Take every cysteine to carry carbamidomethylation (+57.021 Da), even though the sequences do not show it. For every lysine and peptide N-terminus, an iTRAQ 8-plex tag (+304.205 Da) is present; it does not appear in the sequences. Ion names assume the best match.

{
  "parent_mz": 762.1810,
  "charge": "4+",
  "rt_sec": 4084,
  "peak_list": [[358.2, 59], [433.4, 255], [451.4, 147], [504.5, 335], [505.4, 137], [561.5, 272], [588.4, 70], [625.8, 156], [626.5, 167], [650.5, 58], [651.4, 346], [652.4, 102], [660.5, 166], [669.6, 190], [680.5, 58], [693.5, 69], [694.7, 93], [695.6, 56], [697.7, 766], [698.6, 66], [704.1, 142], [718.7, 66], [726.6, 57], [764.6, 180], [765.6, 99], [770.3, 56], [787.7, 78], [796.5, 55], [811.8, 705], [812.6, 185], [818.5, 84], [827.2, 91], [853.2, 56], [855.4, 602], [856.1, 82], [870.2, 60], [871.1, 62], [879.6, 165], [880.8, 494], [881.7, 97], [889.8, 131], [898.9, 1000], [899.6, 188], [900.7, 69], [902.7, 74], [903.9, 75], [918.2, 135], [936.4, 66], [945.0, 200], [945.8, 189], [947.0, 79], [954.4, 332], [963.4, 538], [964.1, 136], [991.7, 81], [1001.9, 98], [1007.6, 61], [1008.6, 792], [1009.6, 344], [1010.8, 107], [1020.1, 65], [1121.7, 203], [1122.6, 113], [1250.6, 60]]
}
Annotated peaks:
- y1, 451.4
- y2, 588.4
- y4, 787.7
- y10++, 697.7
- y12++, 811.8
- y13++, 855.4
- y14++, 898.9
- y15++, 963.4
- b1, 433.4
- b2, 504.5
- b3, 651.4
- b4, 764.6
- b5, 879.6
- b6, 1008.6
- b7, 1121.7
- b7++, 561.5
- b8, 1250.6
- b9++, 669.6
- b12++, 827.2
- y14-H2O++, 889.8
- b6-NH3, 991.7
- b2 13C, 505.4
- b3 13C, 652.4
- b4 13C, 765.6
- b6 13C, 1009.6
- b7 13C, 1122.6
Likeliest peptide: QAFLDELESSDLPVALLLAQHK - 99%
Modified residues: only the fixed ones
Chemical formula: C124[13C]14H225N33[15N]2O41
Theoretical neutral mass: 3044.7008 Da
Precursor error: -1.9 ppm
Explained intensity: 64%
Cleavages seen: 14 of 21
Protein: CDK-activating kinase assembly factor MAT1 (Mnat1, A6HC54)
Residues: 181-202
Measured neutral mass: 3044.695 Da

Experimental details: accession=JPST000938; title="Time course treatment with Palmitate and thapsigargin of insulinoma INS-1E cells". Sample from Rattus rattus. Protease: trypsin. MS/MS on LTQ Orbitrap Velos, fragmentation by CID. Fragment masses are of low resolution, good to about 0.5 m/z.